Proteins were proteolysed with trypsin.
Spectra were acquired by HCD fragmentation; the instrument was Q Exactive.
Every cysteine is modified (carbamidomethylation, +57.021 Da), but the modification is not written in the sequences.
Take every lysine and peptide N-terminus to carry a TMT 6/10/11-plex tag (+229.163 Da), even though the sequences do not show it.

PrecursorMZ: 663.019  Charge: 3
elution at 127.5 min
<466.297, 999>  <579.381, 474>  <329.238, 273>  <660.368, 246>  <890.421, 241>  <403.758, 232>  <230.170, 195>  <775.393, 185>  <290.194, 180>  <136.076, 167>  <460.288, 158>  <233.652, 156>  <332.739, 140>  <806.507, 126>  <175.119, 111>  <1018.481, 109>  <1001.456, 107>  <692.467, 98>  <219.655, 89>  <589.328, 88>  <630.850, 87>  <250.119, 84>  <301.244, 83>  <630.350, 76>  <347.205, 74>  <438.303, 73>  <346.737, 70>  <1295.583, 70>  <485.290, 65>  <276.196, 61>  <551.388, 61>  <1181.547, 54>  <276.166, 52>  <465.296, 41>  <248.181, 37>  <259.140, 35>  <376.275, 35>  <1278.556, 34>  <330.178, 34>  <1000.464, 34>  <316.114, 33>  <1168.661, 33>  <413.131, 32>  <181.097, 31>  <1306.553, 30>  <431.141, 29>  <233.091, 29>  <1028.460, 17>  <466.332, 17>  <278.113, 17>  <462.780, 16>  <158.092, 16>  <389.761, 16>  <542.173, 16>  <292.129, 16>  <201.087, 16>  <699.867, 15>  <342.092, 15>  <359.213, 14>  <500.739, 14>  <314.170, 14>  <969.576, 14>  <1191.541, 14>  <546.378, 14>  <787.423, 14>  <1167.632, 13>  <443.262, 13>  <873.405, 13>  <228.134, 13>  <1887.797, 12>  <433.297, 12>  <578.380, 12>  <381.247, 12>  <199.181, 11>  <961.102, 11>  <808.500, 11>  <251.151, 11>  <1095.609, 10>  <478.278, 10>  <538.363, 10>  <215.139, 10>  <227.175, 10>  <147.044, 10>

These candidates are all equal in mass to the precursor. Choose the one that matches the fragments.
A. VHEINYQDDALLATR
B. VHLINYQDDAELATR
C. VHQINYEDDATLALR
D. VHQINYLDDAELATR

Which one? B, VHLINYQDDAELATR. Per candidate, the matched b and y ions number 7 for A, 23 for B, 4 for C and 12 for D.

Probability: 99%
Annotated peaks: imm Y (136.076), y1-NH3 (158.092), y1 (175.119), int LI-CO (199.181), int AE (201.087), int LI (227.175), int IN (228.134), tag ion (230.170), b2^2 (233.652), int NY-CO (250.119), int HL (251.151), y2-NH3 (259.140), y2 (276.166), int NY (278.113), b3^2 (290.194), int YQ (292.129), a1 (301.244), int AEL (314.170), int DAE (316.114), b1 (329.238), y3-NH3 (330.178), b4^2 (346.737), y3 (347.205), b5^2 (403.758), int DDAE (431.141), a2 (438.303), y4-NH3 (443.262), y4 (460.288), b2 (466.297), int HLIN (478.278), b6^2 (485.290), y9-H2O^2 (500.739), a3 (551.388), b3 (579.381), y5 (589.328), y6 (660.368), b4 (692.467), b10^2 (699.867), y7 (775.393), b5 (806.507), y8 (890.421), b6 (969.576), y9-H2O (1000.464), y9-NH3 (1001.456), y9 (1018.481), y10 (1181.547), y11-NH3 (1278.556), y11 (1295.583)